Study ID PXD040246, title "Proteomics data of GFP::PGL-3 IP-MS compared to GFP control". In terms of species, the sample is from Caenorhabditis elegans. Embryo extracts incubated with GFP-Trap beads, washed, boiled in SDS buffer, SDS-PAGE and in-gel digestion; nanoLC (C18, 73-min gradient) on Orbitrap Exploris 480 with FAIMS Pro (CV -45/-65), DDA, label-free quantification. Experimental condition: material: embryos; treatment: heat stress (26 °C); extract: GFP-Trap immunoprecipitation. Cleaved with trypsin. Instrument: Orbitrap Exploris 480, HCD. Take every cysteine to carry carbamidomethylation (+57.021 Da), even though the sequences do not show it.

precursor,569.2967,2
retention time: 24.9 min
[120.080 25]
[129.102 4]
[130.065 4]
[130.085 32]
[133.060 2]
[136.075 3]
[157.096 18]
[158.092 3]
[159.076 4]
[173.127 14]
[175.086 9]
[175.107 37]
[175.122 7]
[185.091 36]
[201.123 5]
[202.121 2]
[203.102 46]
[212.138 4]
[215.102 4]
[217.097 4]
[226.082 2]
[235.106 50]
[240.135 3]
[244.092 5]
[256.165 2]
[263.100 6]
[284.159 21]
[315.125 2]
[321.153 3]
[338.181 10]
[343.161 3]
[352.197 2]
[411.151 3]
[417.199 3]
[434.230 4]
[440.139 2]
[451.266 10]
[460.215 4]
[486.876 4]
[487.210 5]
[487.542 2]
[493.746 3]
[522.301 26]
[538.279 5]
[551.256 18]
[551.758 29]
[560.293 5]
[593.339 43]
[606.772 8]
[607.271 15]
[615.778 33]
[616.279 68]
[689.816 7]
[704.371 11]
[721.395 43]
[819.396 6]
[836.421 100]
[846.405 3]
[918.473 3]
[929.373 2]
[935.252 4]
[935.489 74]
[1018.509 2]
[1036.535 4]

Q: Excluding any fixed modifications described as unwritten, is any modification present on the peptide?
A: No modifications to list.

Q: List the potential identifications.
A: TTVDQAALYR
Match confidence: 0.99

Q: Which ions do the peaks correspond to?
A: imm Y (136.075), y1-NH3 (158.092), internal TV-CO (173.127), a2 (175.107), b2-H2O (185.091), internal TV (201.123), b2 (203.102), internal VD (215.102), internal DQ (244.092), internal AAL (256.165), b3-H2O (284.159), y2-NH3 (321.153), y2 (338.181), internal VDQ (343.161), b4 (417.199), y3 (451.266), y4 (522.301), prec-H2O²⁺ (560.293), y5 (593.339), y6-NH3 (704.371), y6 (721.395), y7-NH3 (819.396), y7 (836.421), y8-NH3 (918.473), y8 (935.489), y9 (1036.535)

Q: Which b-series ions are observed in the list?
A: b2 and b4.